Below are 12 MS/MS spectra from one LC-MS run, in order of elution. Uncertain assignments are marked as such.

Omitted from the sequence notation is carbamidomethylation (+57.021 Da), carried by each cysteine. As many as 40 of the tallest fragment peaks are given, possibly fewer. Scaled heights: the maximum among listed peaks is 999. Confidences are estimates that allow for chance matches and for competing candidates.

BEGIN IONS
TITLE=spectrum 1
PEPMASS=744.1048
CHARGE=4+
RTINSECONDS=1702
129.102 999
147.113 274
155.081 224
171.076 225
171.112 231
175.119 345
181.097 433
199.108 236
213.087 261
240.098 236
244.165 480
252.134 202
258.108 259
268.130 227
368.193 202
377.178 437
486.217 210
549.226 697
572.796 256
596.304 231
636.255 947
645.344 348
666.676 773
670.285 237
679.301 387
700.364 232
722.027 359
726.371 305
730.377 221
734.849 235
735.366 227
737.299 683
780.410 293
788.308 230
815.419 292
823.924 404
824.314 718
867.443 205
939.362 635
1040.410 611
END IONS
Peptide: QEKPAEKPAETPVATSPTATDSTSGDS(fo)SR [very low] / QEKPAEKPAETPVATSPTATDSTSGDSS(fo)R [very low]
Same sequence; the site is what is uncertain.
Peak labels (best match): 175.12 (y1), 377.18 (y3), 549.23 (y5), 636.26 (y6), 737.30 (y7), 939.36 (y9), 1040.41 (y10), 258.11 (b2), 240.10 (b2-H2O), 368.19 (b3-H2O), 596.30 (b11-H2O²⁺), 730.38 (b14-NH3²⁺), 780.41 (b15-H2O²⁺), 823.92 (b16-H2O²⁺), 171.11 (internal VA), 181.10 (internal TP-H2O), 199.11 (internal TP), 486.22 (internal PTATD)

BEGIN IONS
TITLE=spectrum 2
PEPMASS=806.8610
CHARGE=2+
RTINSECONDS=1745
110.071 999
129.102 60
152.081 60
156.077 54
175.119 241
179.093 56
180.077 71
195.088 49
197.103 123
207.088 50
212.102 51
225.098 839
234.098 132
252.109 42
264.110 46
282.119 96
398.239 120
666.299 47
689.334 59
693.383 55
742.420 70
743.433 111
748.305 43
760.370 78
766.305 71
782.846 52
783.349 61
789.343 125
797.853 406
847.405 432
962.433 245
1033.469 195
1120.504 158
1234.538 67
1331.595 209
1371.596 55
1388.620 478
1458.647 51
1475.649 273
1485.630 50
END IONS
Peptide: HSGPNSADSAND(-h2o)GFVR [moderate]
Peak labels: 175.12 (y1), 689.33 (y6), 760.37 (y7), 847.41 (y8), 962.43 (y9), 1033.47 (y10), 1120.50 (y11), 1234.54 (y12), 1331.60 (y13), 666.30 (y13²⁺), 1388.62 (y14), 1475.65 (y15), 225.10 (b2), 282.12 (b3), 766.31 (b8), 1371.60 (y14-NH3), 207.09 (b2-H2O), 264.11 (b3-H2O), 748.31 (b8-H2O), 197.10 (a2), 797.85 (p-H2O²⁺), 212.10 (internal PN), 110.07 (imm H)

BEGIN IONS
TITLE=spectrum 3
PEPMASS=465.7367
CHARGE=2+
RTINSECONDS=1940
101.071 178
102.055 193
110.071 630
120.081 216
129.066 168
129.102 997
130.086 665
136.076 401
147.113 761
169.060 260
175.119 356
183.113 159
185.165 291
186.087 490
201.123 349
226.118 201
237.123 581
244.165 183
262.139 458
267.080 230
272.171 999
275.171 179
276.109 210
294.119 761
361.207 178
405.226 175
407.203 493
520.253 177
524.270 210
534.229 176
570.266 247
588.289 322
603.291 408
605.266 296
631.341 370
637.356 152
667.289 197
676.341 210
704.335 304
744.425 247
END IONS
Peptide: (fo)-QHLYVDK [high]
PTMs: formylation on the N-terminus | Backbone bonds with an ion: 5 of 6 | Species: Homo sapiens
Peak labels: 147.11 (y1), 262.14 (y2), 361.21 (y3), 524.27 (y4), 637.36 (y5), 294.12 (b2), 407.20 (b3), 570.27 (b4), 129.10 (y1-H2O), 130.09 (y1-NH3), 276.11 (b2-H2O), 129.07 (a1), 101.07 (imm Q), 110.07 (imm H), 136.08 (imm Y)

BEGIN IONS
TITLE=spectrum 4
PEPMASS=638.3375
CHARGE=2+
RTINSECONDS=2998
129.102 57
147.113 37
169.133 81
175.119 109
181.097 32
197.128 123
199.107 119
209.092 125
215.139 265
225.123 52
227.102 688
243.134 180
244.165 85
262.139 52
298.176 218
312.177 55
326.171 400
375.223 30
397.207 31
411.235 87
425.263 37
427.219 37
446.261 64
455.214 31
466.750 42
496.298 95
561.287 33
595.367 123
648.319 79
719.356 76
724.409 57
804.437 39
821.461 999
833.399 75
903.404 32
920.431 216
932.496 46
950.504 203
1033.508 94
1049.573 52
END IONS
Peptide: (fo)-TPVEPEVAIHR [high]
PTMs: formylation on the N-terminus | Backbone bonds with an ion: 9 of 10 | Species: Homo sapiens
Peak labels: 175.12 (y1), 312.18 (y2), 425.26 (y3), 496.30 (y4), 595.37 (y5), 724.41 (y6), 821.46 (y7), 411.24 (y7²⁺), 950.50 (y8), 1049.57 (y9), 227.10 (b2), 326.17 (b3), 455.21 (b4), 804.44 (y7-NH3), 932.50 (y8-H2O), 466.75 (y8-H2O²⁺), 209.09 (b2-H2O), 833.40 (b8-H2O), 199.11 (a2), 298.18 (a3), 427.22 (a4), 169.13 (internal PV-CO), 197.13 (internal PV), 397.21 (internal PEVA)

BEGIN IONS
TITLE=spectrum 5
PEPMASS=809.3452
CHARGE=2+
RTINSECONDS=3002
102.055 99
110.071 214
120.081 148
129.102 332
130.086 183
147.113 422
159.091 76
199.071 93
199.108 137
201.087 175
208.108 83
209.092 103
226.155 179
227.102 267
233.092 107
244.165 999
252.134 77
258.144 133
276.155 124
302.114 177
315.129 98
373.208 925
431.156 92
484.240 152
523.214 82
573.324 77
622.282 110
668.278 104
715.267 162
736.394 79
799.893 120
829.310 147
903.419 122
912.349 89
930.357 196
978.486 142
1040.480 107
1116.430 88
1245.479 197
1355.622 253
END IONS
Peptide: (fo)-GFSEEHNTWEPEK [high]
PTMs: formylation on the N-terminus | Backbone bonds with an ion: 9 of 12 | Species: Homo sapiens
Peak labels: 147.11 (y1), 276.16 (y2), 373.21 (y3), 903.42 (y7), 1040.48 (y8), 233.09 (b2), 715.27 (b6), 829.31 (b7), 930.36 (b8), 1116.43 (b9), 1245.48 (b10), 129.10 (y1-H2O), 130.09 (y1-NH3), 258.14 (y2-H2O), 484.24 (y4-H2O), 302.11 (b3-H2O), 431.16 (b4-H2O), 912.35 (b8-H2O), 199.11 (internal EP-CO), 209.09 (internal EP-H2O), 227.10 (internal EP), 102.06 (imm E), 110.07 (imm H), 120.08 (imm F), 159.09 (imm W)

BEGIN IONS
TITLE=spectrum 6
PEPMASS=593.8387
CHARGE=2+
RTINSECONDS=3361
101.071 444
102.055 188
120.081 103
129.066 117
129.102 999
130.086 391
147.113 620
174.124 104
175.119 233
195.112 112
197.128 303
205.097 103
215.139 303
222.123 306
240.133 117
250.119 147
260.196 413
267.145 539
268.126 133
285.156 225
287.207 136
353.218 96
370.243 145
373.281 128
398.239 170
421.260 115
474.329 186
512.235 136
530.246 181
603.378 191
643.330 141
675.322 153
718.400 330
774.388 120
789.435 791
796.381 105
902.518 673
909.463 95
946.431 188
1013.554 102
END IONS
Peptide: (fo)-KQLADETLLK [high]
PTMs: formylation on the N-terminus | Backbone bonds with an ion: 7 of 9 | Species: Homo sapiens
Peak labels: 147.11 (y1), 260.20 (y2), 373.28 (y3), 474.33 (y4), 718.40 (y6), 789.44 (y7), 902.52 (y8), 285.16 (b2), 398.24 (b3), 130.09 (y1-NH3), 1013.55 (y9-NH3), 267.15 (b2-H2O), 268.13 (b2-NH3), 796.38 (b7-H2O), 909.46 (b8-H2O), 129.10 (a1), 370.24 (a3), 197.13 (internal TL-H2O), 215.14 (internal TL), 101.07 (imm Q), 102.06 (imm E)

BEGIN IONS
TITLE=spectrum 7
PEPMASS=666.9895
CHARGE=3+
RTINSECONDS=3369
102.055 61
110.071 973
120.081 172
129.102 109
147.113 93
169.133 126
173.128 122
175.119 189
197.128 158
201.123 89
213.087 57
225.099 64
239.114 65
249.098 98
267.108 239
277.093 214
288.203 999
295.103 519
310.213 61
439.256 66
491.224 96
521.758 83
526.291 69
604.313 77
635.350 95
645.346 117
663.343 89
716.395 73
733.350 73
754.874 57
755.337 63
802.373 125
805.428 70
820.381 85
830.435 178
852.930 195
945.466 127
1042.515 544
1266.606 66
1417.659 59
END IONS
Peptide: (fo)-EHPVIESHPDNALEDLR [high]
PTMs: formylation on the N-terminus | Backbone bonds with an ion: 11 of 16 | Species: Homo sapiens
Peak labels: 175.12 (y1), 288.20 (y2), 716.40 (y6), 830.44 (y7), 945.47 (y8), 1042.52 (y9), 521.76 (y9²⁺), 1266.61 (y11), 754.87 (y13²⁺), 852.93 (y15²⁺), 295.10 (b2), 491.22 (b4), 604.31 (b5), 733.35 (b6), 820.38 (b7), 277.09 (b2-H2O), 802.37 (b7-H2O), 267.11 (a2), 169.13 (internal PV-CO), 197.13 (internal PV), 213.09 (internal PD), 225.10 (internal SH), 310.21 (internal PVI), 439.26 (internal PVIE), 663.34 (internal PVIESH), 102.06 (imm E), 110.07 (imm H)

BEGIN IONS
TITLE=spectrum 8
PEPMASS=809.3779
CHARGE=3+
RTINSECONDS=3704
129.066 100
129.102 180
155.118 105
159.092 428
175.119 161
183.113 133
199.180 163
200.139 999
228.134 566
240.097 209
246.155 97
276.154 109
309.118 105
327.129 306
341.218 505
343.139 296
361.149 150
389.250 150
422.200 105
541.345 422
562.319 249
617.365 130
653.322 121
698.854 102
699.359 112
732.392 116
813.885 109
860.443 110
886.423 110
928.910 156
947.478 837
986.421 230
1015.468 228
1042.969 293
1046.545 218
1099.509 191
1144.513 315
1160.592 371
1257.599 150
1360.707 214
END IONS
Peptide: NLLIDDDDDFSTIRDDTGKEK isolated at M+1 [high]
PTMs: none | Backbone bonds with an ion: 8 of 20 | Species: Homo sapiens
Peak labels: 276.15 (y2), 562.32 (y5), 698.85 (y12²⁺), 813.89 (y14²⁺), 928.91 (y16²⁺), 986.42 (y17²⁺), 1042.97 (y18²⁺), 1099.51 (y19²⁺), 228.13 (b2), 341.22 (b3), 129.10 (y1-H2O), 200.14 (a2), 699.36 (y12²⁺ isotope)

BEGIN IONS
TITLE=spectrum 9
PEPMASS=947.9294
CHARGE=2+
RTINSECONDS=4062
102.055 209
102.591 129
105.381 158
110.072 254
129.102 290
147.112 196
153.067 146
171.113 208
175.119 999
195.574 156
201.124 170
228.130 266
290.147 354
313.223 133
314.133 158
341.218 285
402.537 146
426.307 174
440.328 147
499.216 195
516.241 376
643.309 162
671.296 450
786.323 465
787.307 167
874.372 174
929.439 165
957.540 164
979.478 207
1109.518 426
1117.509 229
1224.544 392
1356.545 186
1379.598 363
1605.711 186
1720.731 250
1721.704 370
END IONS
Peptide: (fo)-RLEEDDMYSVLPEDR [low]
Peak labels: 175.12 (y1), 290.15 (y2), 516.24 (y4), 1109.52 (y9), 1224.54 (y10), 671.30 (b5), 786.32 (b6), 1379.60 (b11), 1605.71 (b13), 1720.73 (b14), 499.22 (y4-NH3), 102.06 (imm E)

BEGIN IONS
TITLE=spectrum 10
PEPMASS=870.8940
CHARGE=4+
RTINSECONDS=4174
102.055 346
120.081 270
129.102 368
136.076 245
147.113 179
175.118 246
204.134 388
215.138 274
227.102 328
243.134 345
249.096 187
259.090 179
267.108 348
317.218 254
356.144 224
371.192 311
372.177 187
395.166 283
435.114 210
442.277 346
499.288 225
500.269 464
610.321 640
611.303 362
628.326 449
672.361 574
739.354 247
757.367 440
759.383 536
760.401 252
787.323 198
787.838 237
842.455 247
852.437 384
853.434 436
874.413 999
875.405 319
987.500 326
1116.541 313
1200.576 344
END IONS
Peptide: EHQFDSKNEDLTELLNGM(ox)DEELDSPEELGK isolated at M+3 [very low] / EHQFDSKN(deam)EDLTELLNGM(ox)DEELDSPEELGK isolated at M+2 [very low] / EHQFDSKNEDLTELLN(deam)GM(ox)DEELDSPEELGK isolated at M+2 [very low]
Deamidation and a 13C precursor both add about 1 Da.
Species: Homo sapiens
Peak labels (best match): 147.11 (y1), 204.13 (y2), 317.22 (y3), 672.36 (y6), 759.38 (y7), 874.41 (y8), 987.50 (y9), 1116.54 (y10), 267.11 (b2), 395.17 (b3), 129.10 (y1-H2O), 371.19 (y7-H2O²⁺), 249.10 (b2-H2O), 102.06 (a1), 356.14 (internal PEE), 372.18 (internal EEL), 120.08 (imm F)

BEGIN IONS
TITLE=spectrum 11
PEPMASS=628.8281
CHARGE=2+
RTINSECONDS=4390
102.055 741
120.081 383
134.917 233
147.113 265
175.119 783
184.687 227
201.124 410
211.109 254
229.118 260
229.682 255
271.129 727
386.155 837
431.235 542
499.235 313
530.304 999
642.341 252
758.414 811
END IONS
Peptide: (fo)-LEDLEVVQQR [high]
PTMs: formylation on the N-terminus | Backbone bonds with an ion: 6 of 9 | Species: Homo sapiens
Peak labels: 175.12 (y1), 431.24 (y3), 530.30 (y4), 758.41 (y6), 271.13 (b2), 386.16 (b3), 499.24 (b4), 201.12 (internal DL-CO), 229.12 (internal DL), 102.06 (imm E)

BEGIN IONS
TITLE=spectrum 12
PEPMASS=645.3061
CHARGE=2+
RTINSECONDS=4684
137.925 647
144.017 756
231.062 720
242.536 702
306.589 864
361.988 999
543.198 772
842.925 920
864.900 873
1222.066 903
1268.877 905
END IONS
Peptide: no peptide assigned

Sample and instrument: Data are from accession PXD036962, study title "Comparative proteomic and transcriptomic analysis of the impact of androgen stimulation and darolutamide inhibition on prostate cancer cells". Biological source: Homo sapiens. Conditions of this sample: strain: VCaP; material: prostate cancer cell line. Protein digestion was performed with trypsin. Instrument and fragmentation method: Q Exactive Plus, HCD.